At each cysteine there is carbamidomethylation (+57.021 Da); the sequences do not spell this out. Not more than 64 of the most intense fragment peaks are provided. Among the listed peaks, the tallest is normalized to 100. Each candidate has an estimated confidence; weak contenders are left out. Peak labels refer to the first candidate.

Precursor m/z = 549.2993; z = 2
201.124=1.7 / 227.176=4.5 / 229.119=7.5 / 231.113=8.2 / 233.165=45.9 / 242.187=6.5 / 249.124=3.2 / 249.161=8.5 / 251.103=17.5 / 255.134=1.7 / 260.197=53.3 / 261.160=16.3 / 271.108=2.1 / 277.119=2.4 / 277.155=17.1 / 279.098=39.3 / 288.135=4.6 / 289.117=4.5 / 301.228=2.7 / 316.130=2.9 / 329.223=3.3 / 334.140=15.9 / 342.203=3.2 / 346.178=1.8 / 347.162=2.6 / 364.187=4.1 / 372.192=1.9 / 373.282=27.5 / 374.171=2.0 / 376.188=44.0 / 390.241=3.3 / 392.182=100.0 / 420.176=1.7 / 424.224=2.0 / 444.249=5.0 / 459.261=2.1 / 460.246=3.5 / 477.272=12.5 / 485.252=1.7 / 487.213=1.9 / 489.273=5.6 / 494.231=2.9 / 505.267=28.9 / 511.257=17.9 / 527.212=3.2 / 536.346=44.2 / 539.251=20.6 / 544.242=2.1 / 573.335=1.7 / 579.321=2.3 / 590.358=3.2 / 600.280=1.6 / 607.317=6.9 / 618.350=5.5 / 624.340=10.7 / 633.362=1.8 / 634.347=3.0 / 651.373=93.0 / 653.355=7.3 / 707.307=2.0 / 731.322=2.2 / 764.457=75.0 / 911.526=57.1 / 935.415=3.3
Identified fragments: 201.124 -> internal LD-CO, 227.176 -> internal LL, 229.119 -> internal LD, 233.165 -> internal FL-CO, 242.187 -> y2-H2O, 249.124 -> internal EF-CO, 249.161 -> internal YL-CO, 251.103 -> internal DY-CO, 260.197 -> y2, 261.160 -> internal FL, 277.119 -> internal EF, 277.155 -> internal YL, 279.098 -> internal DY, 316.130 -> b3-H2O, 334.140 -> b3, 373.282 -> y3, 376.188 -> internal FLD, 390.241 -> internal YLL, 392.182 -> internal LDY, 505.267 -> internal LDYL, 536.346 -> y4, 539.251 -> internal FLDY, 544.242 -> b5-H2O, 633.362 -> y5-H2O, 634.347 -> y5-NH3, 651.373 -> y5, 707.307 -> b6-H2O, 764.457 -> y6, 911.526 -> y7
Ranked matches:
- GEFLDYLLK | confident, 99%
PTMs: none; Formula: C53H80N10O15; Cleavages seen: 6 of 8; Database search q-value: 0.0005; Protein: Apolipophorin isoform X1 (LOC113521068, A0A6J1X726); Protein positions: 1402-1410; Stretches of unproven order: G1-E2, L8-K9

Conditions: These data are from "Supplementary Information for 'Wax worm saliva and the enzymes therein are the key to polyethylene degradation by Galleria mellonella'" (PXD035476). Sample organism: Galleria mellonella. Sample conditions: material: saliva; time: larva; medium: beeswax. Peptides were produced with trypsin as the protease. The mass spectrometer used for acquisition was Q Exactive HF.